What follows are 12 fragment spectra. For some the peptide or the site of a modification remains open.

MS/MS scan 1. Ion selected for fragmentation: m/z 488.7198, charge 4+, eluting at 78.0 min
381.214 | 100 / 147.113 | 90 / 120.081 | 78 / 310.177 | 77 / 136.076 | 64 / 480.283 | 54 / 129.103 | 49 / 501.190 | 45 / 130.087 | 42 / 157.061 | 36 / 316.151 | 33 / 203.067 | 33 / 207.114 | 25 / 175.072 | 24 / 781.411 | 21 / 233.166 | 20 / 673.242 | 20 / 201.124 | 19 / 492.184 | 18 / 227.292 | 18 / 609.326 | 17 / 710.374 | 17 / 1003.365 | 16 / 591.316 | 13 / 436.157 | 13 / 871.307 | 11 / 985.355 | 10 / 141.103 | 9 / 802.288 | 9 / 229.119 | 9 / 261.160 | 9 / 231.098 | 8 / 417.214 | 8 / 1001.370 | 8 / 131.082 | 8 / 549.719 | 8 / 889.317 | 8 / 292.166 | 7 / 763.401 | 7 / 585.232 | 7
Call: SDLFADESNPAATEVAYK with an aluminium ion in place of three protons (+23.958 Da) (unlocalised), 0.90
Precursor neutral mass: 1950.850 Da
Annotation:
* 381.214 = y(3)
* 147.113 = y(1)
* 120.081 = imm F
* 310.177 = y(2)
* 136.076 = imm Y
* 480.283 = y(4)
* 129.103 = y(1)-H2O
* 130.087 = y(1)-NH3
* 316.151 = b(3)
* 203.067 = b(2)
* 175.072 = a(2)
* 781.411 = y(7)
* 233.166 = int(LF-CO)
* 673.242 = b(6)
* 201.124 = int(DL-CO)
* 609.326 = y(5)
* 710.374 = y(6)
* 1003.365 = b(9)
* 591.316 = y(5)-H2O
* 871.307 = b(8)-H2O
* 985.355 = b(9)-H2O
* 802.288 = b(7)
* 229.119 = int(DL)
* 261.160 = int(LF)
* 231.098 = int(TE)
* 889.317 = b(8)
* 292.166 = y(2)-H2O
* 763.401 = y(7)-H2O

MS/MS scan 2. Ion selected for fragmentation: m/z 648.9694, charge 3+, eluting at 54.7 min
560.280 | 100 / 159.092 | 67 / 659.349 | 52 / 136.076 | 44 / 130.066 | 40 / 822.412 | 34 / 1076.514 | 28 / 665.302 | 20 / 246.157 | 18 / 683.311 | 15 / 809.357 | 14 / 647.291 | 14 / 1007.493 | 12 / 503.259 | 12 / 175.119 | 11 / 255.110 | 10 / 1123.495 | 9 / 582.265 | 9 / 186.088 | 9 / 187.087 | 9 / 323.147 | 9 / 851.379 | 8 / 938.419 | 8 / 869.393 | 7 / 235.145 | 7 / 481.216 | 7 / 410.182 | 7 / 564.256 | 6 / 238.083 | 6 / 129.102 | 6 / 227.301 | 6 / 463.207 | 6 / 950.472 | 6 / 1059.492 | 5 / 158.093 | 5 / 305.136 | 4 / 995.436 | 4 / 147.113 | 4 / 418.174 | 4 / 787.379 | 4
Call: none found
Precursor neutral mass: 1943.886 Da

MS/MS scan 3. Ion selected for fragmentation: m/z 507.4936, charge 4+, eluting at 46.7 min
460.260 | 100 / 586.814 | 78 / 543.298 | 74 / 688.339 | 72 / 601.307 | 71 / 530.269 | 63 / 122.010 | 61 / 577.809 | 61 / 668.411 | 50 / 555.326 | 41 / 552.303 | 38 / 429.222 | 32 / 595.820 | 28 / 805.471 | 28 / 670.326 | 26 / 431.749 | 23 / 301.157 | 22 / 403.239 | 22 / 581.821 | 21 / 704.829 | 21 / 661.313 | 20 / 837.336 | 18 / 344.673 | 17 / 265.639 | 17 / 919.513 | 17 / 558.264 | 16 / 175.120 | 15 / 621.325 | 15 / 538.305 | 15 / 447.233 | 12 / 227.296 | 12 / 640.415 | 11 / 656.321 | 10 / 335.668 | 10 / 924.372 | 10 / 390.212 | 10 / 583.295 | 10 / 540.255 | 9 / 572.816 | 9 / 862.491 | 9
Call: RVLGQ[Ammonia-loss]LHGGPSSC[Methylthio]SATGTNR, 0.35
Precursor neutral mass: 2025.945 Da
Annotation:
* 586.814 = b(12)²⁺
* 543.298 = b(11)²⁺
* 688.339 = y(7)-H2O
* 601.307 = y(6)-H2O
* 530.269 = y(5)-H2O
* 577.809 = b(12)-H2O²⁺
* 429.222 = y(4)-H2O
* 301.157 = y(6)-H2O²⁺
* 704.829 = b(14)²⁺
* 661.313 = b(13)²⁺
* 837.336 = y(8)-H2O
* 344.673 = y(7)-H2O²⁺
* 265.639 = y(5)-H2O²⁺
* 175.120 = y(1)
* 447.233 = y(4)
* 924.372 = y(9)-H2O
* 390.212 = y(3)

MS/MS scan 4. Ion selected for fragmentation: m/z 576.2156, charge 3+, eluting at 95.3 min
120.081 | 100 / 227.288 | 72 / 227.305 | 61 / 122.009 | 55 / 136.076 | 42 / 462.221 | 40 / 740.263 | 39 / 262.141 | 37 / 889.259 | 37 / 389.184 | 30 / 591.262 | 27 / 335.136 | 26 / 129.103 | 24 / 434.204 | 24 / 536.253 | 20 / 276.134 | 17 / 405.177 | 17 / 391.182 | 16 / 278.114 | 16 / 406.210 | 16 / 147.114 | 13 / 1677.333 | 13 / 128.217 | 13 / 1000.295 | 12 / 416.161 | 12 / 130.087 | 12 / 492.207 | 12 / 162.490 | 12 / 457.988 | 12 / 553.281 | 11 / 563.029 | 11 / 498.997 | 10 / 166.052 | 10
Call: YNGVFQEC[Methylthio]C[Methylthio]Q[Deamidated]AEDK, 0.90
Explained intensity: 59%
Species: Bos taurus
Precursor neutral mass: 1725.625 Da
Annotation:
* 120.081 = imm F
* 136.076 = imm Y
* 462.221 = y(4)
* 740.263 = y(6)
* 262.141 = y(2)
* 889.259 = y(7)
* 591.262 = y(5)
* 335.136 = b(3)
* 129.103 = y(1)-H2O
* 434.204 = b(4)
* 276.134 = int(FQ)
* 405.177 = int(FQE)
* 391.182 = y(3)
* 278.114 = b(2)
* 406.210 = a(4)
* 147.114 = y(1)
* 1000.295 = y(8)-H2O
* 130.087 = y(1)-NH3

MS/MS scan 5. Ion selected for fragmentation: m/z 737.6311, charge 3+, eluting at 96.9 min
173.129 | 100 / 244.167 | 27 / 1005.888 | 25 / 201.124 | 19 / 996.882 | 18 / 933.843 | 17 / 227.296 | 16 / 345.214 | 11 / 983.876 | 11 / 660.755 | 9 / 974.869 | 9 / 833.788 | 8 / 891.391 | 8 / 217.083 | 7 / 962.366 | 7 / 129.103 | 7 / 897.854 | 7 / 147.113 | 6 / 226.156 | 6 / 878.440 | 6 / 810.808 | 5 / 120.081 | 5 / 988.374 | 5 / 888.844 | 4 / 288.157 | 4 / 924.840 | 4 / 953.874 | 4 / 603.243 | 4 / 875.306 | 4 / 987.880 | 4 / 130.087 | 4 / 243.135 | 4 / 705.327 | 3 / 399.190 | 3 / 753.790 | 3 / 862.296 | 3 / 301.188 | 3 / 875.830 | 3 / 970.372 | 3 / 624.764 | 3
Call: SLSELEMFTEDGENMDTPK plus a calcium ion in place of two protons (+37.947 Da), site not determined, 0.40
Precursor neutral mass: 2209.871 Da
Annotation:
* 173.129 = a(2)
* 244.167 = y(2)
* 1005.888 = y(17)²⁺
* 201.124 = b(2)
* 996.882 = y(17)-H2O²⁺
* 345.214 = y(3)
* 891.391 = y(8)
* 217.083 = int(SE)
* 962.366 = y(16)²⁺
* 129.103 = y(1)-H2O
* 897.854 = y(15)²⁺
* 147.113 = y(1)
* 226.156 = y(2)-H2O
* 120.081 = imm F
* 888.844 = y(15)-H2O²⁺
* 288.157 = b(3)
* 130.087 = y(1)-NH3
* 243.135 = int(EL)
* 705.327 = y(6)
* 399.190 = b(4)-H2O

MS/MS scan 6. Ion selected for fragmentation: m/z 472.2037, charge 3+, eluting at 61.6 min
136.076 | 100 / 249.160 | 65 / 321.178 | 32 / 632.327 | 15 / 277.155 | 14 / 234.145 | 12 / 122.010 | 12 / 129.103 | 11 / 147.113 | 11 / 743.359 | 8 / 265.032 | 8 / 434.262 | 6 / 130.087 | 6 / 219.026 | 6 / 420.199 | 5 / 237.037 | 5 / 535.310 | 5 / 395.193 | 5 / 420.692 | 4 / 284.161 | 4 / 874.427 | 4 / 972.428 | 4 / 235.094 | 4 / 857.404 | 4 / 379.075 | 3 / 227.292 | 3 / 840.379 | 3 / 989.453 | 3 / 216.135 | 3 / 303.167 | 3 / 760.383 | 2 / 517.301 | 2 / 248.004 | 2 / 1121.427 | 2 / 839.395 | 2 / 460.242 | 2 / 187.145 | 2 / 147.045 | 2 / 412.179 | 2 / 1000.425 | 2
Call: YIC[Methylthio]DNQD[Dehydrated]TISSK, 0.75; or YIC[Methylthio]DNQDT[Dehydrated]ISSK, 0.10
Localization is not certain.
Species: Bos taurus
Precursor neutral mass: 1413.589 Da
Annotation (top candidate):
* 136.076 = imm Y
* 249.160 = a(2)
* 321.178 = y(3)
* 632.327 = y(6)
* 277.155 = b(2)
* 234.145 = y(2)
* 129.103 = y(1)-H2O
* 147.113 = y(1)
* 743.359 = y(7)-NH3
* 265.032 = int(C[Methylthio]D)
* 434.262 = y(4)
* 130.087 = y(1)-NH3
* 237.037 = int(C[Methylthio]D-CO)
* 535.310 = y(5)
* 874.427 = y(8)
* 972.428 = y(9)-NH3
* 857.404 = y(8)-NH3
* 379.075 = int(C[Methylthio]DN)
* 989.453 = y(9)
* 216.135 = y(2)-H2O
* 303.167 = y(3)-H2O
* 760.383 = y(7)
* 517.301 = y(5)-H2O
* 1121.427 = y(10)-NH3

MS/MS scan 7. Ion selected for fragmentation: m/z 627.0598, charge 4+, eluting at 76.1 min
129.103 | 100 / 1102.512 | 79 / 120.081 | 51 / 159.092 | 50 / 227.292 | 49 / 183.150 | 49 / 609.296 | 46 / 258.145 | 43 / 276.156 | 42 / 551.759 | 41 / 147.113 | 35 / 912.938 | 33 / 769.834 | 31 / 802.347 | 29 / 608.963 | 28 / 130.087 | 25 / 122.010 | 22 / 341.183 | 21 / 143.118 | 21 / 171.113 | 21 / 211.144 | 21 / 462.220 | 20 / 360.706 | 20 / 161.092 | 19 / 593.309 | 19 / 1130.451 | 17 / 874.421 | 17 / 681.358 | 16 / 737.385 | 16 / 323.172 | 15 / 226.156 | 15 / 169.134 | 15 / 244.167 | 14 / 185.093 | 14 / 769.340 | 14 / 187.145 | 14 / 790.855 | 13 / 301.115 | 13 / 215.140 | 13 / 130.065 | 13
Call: VANGEPLPLS[Dehydrated]QSEVPMSGHAFEAR, 0.15; or VANGEPLPLSQS[Dehydrated]EVPMSGHAFEAR, 0.15; or VANGEPLPLSQSE[Dehydrated]VPMSGHAFEAR, 0.10
Localization is not certain.
Precursor neutral mass: 2504.210 Da
Annotation (top candidate):
* 1102.512 = y(10)
* 120.081 = imm F
* 609.296 = y(17)³⁺+i
* 551.759 = y(10)²⁺
* 912.938 = y(17)²⁺
* 608.963 = y(17)³⁺
* 143.118 = a(2)
* 171.113 = b(2)
* 593.309 = y(5)
* 874.421 = y(8)
* 681.358 = b(7)
* 301.115 = int(NGE)

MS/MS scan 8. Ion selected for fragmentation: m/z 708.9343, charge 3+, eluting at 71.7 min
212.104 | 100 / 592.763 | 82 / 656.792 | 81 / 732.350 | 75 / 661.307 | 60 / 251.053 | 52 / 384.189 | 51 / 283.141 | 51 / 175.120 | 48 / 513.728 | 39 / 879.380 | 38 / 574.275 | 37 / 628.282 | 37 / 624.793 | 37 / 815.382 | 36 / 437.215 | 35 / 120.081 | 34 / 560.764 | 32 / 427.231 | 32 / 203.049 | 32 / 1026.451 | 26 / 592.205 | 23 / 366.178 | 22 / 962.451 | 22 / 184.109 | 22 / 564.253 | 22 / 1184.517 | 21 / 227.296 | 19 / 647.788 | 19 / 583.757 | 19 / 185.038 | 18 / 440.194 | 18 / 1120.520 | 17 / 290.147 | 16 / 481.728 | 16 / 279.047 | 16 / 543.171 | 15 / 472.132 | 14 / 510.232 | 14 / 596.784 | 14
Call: EC[Methylthio]PNATC[Trioxidation]GAGTFM[Oxidation]ASHFDR, 0.85
Explained intensity: 89%
Precursor neutral mass: 2123.781 Da
Annotation:
* 212.104 = int(PN)
* 592.763 = y(10)²⁺
* 656.792 = y(12)²⁺
* 732.350 = y(6)
* 661.307 = y(5)
* 251.053 = a(2)
* 384.189 = int(PNAT)
* 283.141 = int(PNA)
* 175.120 = y(1)
* 513.728 = y(8)²⁺
* 879.380 = y(7)
* 574.275 = y(4)
* 628.282 = y(11)²⁺
* 624.793 = y(12)-CH4SO²⁺
* 815.382 = y(7)-CH4SO
* 437.215 = y(3)
* 120.081 = imm F
* 560.764 = y(10)-CH4SO²⁺
* 1026.451 = y(8)
* 592.205 = int(PNATC[Trioxidation]G)
* 962.451 = y(8)-CH4SO
* 184.109 = int(PN-CO)
* 564.253 = y(9)²⁺
* 1184.517 = y(10)
* 647.788 = y(12)-H2O²⁺
* 583.757 = y(10)-H2O²⁺
* 440.194 = y(7)²⁺
* 1120.520 = y(10)-CH4SO
* 290.147 = y(2)
* 481.728 = y(8)-CH4SO²⁺
* 279.047 = b(2)
* 543.171 = b(5)-H2O
* 472.132 = b(4)-H2O

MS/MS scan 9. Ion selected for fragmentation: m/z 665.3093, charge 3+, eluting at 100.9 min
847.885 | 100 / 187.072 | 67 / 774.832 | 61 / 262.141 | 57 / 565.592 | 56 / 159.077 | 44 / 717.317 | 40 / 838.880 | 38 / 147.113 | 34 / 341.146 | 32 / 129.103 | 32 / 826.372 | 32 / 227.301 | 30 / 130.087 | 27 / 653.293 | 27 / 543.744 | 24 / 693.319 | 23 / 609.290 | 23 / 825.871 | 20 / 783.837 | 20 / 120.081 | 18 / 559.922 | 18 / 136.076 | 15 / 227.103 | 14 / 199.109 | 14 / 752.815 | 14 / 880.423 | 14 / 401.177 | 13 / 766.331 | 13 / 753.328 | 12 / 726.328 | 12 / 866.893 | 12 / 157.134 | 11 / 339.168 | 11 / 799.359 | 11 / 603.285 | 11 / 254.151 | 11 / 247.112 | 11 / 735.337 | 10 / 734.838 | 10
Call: DAIPENLPPLTADFAEDK plus a potassium ion in place of a proton (+37.956 Da), site not determined, 0.40
Precursor neutral mass: 1992.906 Da
Annotation:
* 847.885 = y(15)²⁺
* 187.072 = b(2)
* 262.141 = y(2)
* 565.592 = y(15)³⁺
* 159.077 = a(2)
* 838.880 = y(15)-H2O²⁺
* 147.113 = y(1)
* 129.103 = y(1)-H2O
* 130.087 = y(1)-NH3
* 609.290 = y(5)
* 120.081 = imm F
* 799.359 = y(14)²⁺

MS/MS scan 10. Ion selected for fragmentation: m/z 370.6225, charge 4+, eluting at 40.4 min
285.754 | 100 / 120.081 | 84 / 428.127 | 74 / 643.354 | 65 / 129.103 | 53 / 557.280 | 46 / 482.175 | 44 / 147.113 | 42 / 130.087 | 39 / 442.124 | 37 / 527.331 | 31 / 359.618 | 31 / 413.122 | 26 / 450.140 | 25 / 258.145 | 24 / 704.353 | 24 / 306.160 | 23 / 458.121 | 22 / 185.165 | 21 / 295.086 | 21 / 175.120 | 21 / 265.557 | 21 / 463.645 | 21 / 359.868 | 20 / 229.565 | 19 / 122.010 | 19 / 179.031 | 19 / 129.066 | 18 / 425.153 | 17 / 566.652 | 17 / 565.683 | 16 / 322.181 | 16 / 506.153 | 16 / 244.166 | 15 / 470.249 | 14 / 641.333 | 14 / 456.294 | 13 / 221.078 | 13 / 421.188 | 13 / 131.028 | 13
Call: TC[Methylthio]VADESHAGC[Methylthio]EK with a calcium ion in place of two protons (+37.947 Da) (unlocalised), 0.40
Precursor neutral mass: 1478.461 Da
Annotation:
* 129.103 = y(1)-H2O
* 482.175 = y(4)
* 147.113 = y(1)
* 130.087 = y(1)-NH3
* 258.145 = y(2)-H2O
* 425.153 = y(3)
* 565.683 = y(10)²⁺

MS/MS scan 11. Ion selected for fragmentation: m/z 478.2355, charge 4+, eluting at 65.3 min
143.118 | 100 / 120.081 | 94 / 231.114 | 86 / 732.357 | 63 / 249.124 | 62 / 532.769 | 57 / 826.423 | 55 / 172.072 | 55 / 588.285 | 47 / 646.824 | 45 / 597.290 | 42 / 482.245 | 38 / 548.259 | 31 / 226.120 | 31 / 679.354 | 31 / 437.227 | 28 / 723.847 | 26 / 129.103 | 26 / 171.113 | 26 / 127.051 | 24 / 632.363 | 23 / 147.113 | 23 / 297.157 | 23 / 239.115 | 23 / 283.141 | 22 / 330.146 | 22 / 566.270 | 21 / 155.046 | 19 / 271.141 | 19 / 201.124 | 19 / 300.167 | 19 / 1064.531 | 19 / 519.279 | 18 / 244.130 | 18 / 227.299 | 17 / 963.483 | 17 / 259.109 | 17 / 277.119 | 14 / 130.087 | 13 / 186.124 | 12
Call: EFAVGNVETHFIEHH[Oxidation]K, 0.85
Explained intensity: 78%
Precursor neutral mass: 1908.913 Da
Annotation:
* 143.118 = int(AV-CO)
* 120.081 = imm F
* 732.357 = y(12)²⁺
* 249.124 = a(2)
* 532.769 = y(8)²⁺
* 826.423 = y(6)
* 172.072 = int(GN)
* 588.285 = y(9)-H2O²⁺
* 646.824 = y(10)²⁺
* 597.290 = y(9)²⁺
* 482.245 = y(7)²⁺
* 548.259 = y(4)-H2O
* 679.354 = y(5)
* 437.227 = y(3)
* 723.847 = y(12)-NH3²⁺
* 129.103 = y(1)-H2O
* 171.113 = int(AV)
* 147.113 = y(1)
* 239.115 = int(TH)
* 283.141 = y(2)-NH3
* 330.146 = b(3)-H2O
* 566.270 = y(4)
* 271.141 = int(VGN)
* 300.167 = y(2)
* 1064.531 = y(8)
* 963.483 = y(7)
* 259.109 = b(2)-H2O
* 277.119 = b(2)
* 130.087 = y(1)-NH3

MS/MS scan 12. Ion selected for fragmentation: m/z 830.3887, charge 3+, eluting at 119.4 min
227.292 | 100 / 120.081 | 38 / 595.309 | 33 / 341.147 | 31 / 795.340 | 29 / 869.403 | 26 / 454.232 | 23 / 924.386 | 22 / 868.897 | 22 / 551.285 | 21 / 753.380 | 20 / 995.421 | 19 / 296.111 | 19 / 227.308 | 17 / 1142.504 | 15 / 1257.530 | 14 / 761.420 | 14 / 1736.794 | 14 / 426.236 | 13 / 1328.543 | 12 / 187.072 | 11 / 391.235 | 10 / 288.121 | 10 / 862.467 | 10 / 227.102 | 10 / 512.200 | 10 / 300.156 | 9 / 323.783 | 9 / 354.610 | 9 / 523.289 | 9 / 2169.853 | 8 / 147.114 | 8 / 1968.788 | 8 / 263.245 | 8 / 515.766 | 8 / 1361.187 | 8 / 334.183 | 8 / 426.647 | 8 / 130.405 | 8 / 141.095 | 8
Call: DAIPENLPPLTADFAEDK[Acetyl]DVC[Methylthio]K, 0.85
Explained intensity: 54%
Species: Bos taurus
Precursor neutral mass: 2488.144 Da
Annotation:
* 120.081 = imm F
* 595.309 = int(PPLTAD)
* 341.147 = int(PEN)
* 795.340 = y(6)
* 869.403 = y(15)²⁺+i
* 454.232 = int(IPEN)
* 924.386 = y(7)
* 868.897 = y(15)²⁺
* 551.285 = int(PENLP)
* 753.380 = b(7)
* 995.421 = y(8)
* 296.111 = y(2)
* 1736.794 = y(15)
* 1328.543 = y(11)
* 187.072 = b(2)
* 288.121 = int(TAD)
* 300.156 = b(3)
* 147.114 = y(1)

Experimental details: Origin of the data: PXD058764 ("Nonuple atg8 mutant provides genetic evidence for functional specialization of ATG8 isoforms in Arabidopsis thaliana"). Species sampled: Arabidopsis thaliana. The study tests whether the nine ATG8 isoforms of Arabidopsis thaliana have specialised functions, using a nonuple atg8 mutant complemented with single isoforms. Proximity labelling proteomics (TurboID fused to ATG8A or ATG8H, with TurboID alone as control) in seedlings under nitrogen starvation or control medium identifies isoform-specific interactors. Conditions of this sample: strain: Col-0; material: seedlings, 7-day-old; extract: streptavidin pull-down of biotinylated proteins, on-bead trypsin digest. Enzyme: trypsin. The peptide ions were fragmented by HCD; the mass spectrometer was Orbitrap Exploris 480.